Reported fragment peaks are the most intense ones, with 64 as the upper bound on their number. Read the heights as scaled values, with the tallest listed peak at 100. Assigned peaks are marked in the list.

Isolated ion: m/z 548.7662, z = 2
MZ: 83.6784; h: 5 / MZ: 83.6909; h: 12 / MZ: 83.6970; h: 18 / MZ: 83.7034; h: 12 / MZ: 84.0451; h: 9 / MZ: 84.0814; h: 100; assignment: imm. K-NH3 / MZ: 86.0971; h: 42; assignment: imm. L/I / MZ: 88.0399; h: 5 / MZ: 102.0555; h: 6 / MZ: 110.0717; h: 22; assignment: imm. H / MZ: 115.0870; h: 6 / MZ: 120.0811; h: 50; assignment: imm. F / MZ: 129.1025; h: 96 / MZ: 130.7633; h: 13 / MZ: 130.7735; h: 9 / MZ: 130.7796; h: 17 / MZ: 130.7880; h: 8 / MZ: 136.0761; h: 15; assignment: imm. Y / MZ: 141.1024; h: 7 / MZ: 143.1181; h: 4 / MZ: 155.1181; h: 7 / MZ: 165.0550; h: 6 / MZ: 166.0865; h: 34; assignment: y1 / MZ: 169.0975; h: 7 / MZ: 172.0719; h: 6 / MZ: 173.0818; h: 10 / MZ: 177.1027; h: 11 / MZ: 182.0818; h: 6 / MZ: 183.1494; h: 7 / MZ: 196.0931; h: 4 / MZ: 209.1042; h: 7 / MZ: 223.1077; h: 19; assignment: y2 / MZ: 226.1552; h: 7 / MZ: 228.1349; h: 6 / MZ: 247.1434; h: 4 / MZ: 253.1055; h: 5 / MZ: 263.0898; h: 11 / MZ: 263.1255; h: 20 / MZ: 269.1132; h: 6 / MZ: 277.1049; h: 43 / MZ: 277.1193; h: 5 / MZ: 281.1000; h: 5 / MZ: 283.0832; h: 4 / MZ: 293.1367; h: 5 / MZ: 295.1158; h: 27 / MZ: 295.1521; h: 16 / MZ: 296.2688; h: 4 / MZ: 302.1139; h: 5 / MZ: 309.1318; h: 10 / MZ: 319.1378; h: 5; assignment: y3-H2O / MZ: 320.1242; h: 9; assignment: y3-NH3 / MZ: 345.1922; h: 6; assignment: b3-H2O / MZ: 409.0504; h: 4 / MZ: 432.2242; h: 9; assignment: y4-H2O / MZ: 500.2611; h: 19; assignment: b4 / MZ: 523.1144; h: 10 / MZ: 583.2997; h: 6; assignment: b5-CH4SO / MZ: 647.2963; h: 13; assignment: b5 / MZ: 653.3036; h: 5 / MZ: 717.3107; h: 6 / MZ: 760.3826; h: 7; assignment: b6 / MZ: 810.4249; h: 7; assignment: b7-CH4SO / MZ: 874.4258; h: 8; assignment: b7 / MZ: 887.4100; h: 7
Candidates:
1. KYAHM[Oxidation]INGF: high
Modifications: oxidation on M5
Molecular formula: C50H73N13O13S
Calculated mass: 1095.5172 Da
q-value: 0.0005
From protein: Adenylosuccinate synthetase isozyme 2 (ADSS2, P30520)
Observed mass: 1095.518 Da

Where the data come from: Sample organism: Homo sapiens. Keep in mind that nobody digested this sample with a protease before measuring it. Tandem mass spectra were obtained on Q Exactive HF.